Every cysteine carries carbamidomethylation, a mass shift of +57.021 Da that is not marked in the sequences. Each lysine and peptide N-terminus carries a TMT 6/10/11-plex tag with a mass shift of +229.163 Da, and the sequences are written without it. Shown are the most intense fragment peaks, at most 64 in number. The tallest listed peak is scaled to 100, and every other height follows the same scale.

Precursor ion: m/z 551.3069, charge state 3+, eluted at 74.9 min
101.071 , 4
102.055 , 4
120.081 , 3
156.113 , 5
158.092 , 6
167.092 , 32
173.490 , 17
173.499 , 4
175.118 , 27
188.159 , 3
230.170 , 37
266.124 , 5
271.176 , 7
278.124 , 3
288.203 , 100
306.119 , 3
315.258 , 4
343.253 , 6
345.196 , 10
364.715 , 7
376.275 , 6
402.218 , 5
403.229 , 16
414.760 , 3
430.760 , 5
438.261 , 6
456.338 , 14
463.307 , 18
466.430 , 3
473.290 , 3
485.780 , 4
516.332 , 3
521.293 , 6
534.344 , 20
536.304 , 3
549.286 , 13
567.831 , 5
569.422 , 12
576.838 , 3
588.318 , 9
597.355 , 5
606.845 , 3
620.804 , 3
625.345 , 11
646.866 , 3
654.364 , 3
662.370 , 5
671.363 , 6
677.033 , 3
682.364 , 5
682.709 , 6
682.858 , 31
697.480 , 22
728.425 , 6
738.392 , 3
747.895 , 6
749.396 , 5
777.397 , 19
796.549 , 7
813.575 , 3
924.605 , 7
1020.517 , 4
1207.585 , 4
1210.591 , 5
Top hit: DGFIDKN(deam)DLR
How sure: secure
Modified residues: deamidation on N7; Chemical formula: C67[13C]8H120N16[15N]2O23; Calculated monoisotopic mass: 1650.8983 Da; Error: +0.4 ppm; Measured neutral mass: 1650.899 Da; Residues the ladder does not order: none
Peak assignments: immonium F = 120.081 | y1-NH3+ = 158.092 | y1+ = 175.118 | intact tag = 230.170 | y2-NH3+ = 271.176 | y2+ = 288.203 | b1+ = 345.196 | b2+ = 402.218 | y3+ = 403.229 | y5++ = 438.261 | internal DK = 473.290 | a3+ = 521.293 | b3+ = 549.286 | b6++ = 567.831 | internal DKN(deam) = 588.318 | b7++ = 625.345 | y9++ = 654.364 | b4+ = 662.370 | b8++ = 682.858 | b5+ = 777.397

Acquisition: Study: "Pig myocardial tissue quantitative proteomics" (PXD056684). organism=Sus scrofa domesticus. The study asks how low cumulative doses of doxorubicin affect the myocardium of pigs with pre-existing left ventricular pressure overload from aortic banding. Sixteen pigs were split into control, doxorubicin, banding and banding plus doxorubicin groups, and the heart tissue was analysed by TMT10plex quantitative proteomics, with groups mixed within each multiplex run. Recorded for this sample: strain: Large White; material: myocardial tissue. Proteins were proteolysed with trypsin. Setup: Orbitrap Fusion, HCD.